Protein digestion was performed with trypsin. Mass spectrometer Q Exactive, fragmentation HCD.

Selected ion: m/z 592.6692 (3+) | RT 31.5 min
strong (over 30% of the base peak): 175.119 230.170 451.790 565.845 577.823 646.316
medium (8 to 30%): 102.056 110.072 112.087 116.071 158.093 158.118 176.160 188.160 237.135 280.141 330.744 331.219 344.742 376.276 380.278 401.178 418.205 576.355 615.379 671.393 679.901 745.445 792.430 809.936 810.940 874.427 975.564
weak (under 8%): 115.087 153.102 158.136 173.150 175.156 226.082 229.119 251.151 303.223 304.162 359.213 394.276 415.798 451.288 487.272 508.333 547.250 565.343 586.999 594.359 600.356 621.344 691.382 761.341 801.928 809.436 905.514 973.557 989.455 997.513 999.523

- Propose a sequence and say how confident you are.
  (+229.16)-TK(+229.16)VDIDVENER (near certain, 99%)

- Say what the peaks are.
  b4²⁺ = 451.790, b6²⁺ = 565.845, whole tag = 230.170, y1 = 175.119, y5 = 646.316, y7 = 874.427, y3 = 418.205, y1-NH3 = 158.093, b1 = 331.219, b8²⁺ = 679.901, b7²⁺ = 615.379, b2²⁺ = 344.742, E immonium = 102.056, b8-NH3²⁺ = 671.393, y3-NH3 = 401.178, R-NH3 immonium = 112.087, y6 = 761.341, b5²⁺ = 508.333, y2 = 304.162, b3²⁺ = 394.276, y8 = 989.455, int(DI) = 229.119, y4 = 547.250, a1 = 303.223, prec-NH3³⁺ = 586.999

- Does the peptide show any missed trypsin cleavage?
  After K2; 1 in total.

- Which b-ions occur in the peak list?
  b1, b2, b3, b4, b5, b6, b7 and b8.